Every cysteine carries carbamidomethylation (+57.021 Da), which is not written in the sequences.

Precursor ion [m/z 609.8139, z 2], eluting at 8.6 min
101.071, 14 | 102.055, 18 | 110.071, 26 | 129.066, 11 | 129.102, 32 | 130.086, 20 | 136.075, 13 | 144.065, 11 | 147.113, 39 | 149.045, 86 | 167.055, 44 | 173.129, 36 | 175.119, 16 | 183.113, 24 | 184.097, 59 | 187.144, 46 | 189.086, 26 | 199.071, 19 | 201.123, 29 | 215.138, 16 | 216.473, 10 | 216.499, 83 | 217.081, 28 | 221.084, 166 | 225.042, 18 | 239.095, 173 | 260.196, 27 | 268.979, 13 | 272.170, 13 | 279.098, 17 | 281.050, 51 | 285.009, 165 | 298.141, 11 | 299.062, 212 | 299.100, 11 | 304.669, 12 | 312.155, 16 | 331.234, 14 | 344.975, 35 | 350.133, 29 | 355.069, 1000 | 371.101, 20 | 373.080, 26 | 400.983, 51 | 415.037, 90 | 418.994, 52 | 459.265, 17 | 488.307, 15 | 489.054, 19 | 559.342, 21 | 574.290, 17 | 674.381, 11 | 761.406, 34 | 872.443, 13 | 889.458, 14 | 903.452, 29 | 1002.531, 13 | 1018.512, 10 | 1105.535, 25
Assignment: ISEQSDAK(+100.02)LK (confidence 0.90)
Mods: succinylation on K8
Elemental formula: C51H87N13O21
Precursor error: -0.6 ppm
Backbone bonds with an ion: 9 of 9
Protein: ATP synthase F(1) complex subunit alpha, mitochondrial (Atp5f1a, Q03265)
Protein positions: 532-541
Species: Mus musculus
Residues the ladder does not order: none
Fragment annotation:
101.071, 14 "immonium Q" | 102.055, 18 "immonium E" | 110.071, 26 "?" | 129.066, 11 "?" | 129.102, 32 "y1-18" | 130.086, 20 "y1-17" | 136.075, 13 "?" | 144.065, 11 "?" | 147.113, 39 "y1" | 149.045, 86 "?" | 167.055, 44 "?" | 173.129, 36 "a2" | 175.119, 16 "?" | 183.113, 24 "b2-18" | 184.097, 59 "?" | 187.144, 46 "?" | 189.086, 26 "?" | 199.071, 19 "?" | 201.123, 29 "b2" | 215.138, 16 "?" | 216.473, 10 "?" | 216.499, 83 "?" | 217.081, 28 "?" | 221.084, 166 "?" | 225.042, 18 "?" | 239.095, 173 "?" | 260.196, 27 "y2" | 268.979, 13 "?" | 272.170, 13 "?" | 279.098, 17 "?" | 281.050, 51 "?" | 285.009, 165 "?" | 298.141, 11 "?" | 299.062, 212 "?" | 299.100, 11 "?" | 304.669, 12 "?" | 312.155, 16 "b3-18" | 331.234, 14 "?" | 344.975, 35 "?" | 350.133, 29 "?" | 355.069, 1000 "?" | 371.101, 20 "?" | 373.080, 26 "?" | 400.983, 51 "?" | 415.037, 90 "?" | 418.994, 52 "?" | 459.265, 17 "?" | 488.307, 15 "y3" | 489.054, 19 "?" | 559.342, 21 "y4" | 574.290, 17 "?" | 674.381, 11 "y5" | 761.406, 34 "y6" | 872.443, 13 "y7-17" | 889.458, 14 "y7" | 903.452, 29 "?" | 1002.531, 13 "?" | 1018.512, 10 "y8" | 1105.535, 25 "y9"

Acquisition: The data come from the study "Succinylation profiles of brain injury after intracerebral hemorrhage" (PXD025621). The sample comes from Mus musculus. The proteins underwent trypsin digestion. Instrument: Q Exactive HF, HCD.